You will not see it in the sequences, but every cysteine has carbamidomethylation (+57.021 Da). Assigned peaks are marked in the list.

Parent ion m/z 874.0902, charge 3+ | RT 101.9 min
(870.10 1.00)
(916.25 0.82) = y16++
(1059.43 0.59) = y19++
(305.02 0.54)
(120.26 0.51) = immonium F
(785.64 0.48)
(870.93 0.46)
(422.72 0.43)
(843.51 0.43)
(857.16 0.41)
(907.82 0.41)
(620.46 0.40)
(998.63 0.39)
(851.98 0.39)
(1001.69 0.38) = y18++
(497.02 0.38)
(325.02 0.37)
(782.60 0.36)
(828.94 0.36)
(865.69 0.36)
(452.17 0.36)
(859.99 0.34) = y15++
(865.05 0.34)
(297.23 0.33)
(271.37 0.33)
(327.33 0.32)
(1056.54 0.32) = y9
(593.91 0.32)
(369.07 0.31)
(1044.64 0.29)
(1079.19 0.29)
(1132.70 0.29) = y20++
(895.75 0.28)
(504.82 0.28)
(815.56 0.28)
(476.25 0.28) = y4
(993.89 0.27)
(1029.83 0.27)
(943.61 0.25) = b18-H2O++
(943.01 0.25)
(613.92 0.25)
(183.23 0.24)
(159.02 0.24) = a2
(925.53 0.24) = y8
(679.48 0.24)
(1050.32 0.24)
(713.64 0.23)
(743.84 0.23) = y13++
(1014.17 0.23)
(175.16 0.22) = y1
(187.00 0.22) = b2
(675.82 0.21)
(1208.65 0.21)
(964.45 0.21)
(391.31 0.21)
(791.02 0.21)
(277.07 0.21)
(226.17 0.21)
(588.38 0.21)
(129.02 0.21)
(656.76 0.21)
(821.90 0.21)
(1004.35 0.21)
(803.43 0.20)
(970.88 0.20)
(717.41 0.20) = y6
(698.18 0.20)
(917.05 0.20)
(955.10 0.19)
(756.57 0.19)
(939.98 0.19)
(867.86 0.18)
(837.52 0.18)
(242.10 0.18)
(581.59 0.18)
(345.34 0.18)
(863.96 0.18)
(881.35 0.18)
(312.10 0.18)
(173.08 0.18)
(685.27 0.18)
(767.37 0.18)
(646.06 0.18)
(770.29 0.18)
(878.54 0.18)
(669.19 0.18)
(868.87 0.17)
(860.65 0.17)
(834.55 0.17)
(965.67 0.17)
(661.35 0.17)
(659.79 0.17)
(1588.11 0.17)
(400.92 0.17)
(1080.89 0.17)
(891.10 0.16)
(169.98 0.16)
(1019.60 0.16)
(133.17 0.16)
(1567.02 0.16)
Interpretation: GEIGFDGLLMTDDLSMHALQGPFR - almost certain, 99%
Modifications: none | Elemental formula: C115H178N30O36S2 | Backbone bonds with an ion: 12 of 23 | Measured neutral mass: 2619.249 Da | Order taken from the database: G1-E2, I3-G4, G7-L8, M10-T11, D12-S15, H17-A18, L19-Q20, G21-F23

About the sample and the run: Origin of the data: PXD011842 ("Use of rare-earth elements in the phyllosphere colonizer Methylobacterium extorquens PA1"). Species: Methylorubrum extorquens PA1. The sample was digested using trypsin. MS instrument: Orbitrap Fusion | fragmentation: HCD. Fragment m/z values are accurate only to about 0.5.